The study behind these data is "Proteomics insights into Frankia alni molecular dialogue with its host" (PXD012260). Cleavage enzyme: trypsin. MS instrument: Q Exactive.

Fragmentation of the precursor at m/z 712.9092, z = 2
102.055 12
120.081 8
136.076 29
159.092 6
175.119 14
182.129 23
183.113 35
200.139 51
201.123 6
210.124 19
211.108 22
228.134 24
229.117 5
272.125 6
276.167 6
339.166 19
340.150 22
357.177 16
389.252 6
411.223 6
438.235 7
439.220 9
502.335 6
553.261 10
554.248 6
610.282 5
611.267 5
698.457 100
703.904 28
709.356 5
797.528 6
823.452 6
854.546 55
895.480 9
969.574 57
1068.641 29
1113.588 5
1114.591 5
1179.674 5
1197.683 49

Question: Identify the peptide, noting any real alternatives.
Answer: QVEVDGVPVLLTR (99%)

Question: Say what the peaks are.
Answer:
m/z 698.457: y6+
m/z 969.574: y9+
m/z 854.546: y8+
m/z 200.139: a2+
m/z 1197.683: y11+
m/z 1068.641: y10+
m/z 703.904: parent-H2O++
m/z 228.134: b2+
m/z 340.150: b3-NH3+
m/z 211.108: b2-NH3+
m/z 339.166: b3-H2O+
m/z 210.124: b2-H2O+
m/z 357.177: b3+
m/z 175.119: y1+
m/z 102.055: imm. E
m/z 553.261: b5-H2O+
m/z 439.220: b4-NH3+
m/z 438.235: b4-H2O+
m/z 554.248: b5-NH3+
m/z 502.335: y4+
m/z 797.528: y7+
m/z 272.125: int VDG
m/z 201.123: int VE-CO
m/z 389.252: y3+
m/z 276.167: y2+
m/z 229.117: int VE
m/z 709.356: b7-H2O+
m/z 1179.674: y11-H2O+
m/z 610.282: b6-H2O+
m/z 611.267: b6-NH3+

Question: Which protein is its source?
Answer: Rieske Fe-S membrane protein (FRAAL4041, Q0RII5), residues 206 to 218.

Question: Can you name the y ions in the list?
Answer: y1, y2, y3, y4, y6, y7, y8, y9, y10 and y11.

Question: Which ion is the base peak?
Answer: The signal at m/z 698.457 corresponds to y6+, namely the last 6 residues (PVLLTR), charge 1+.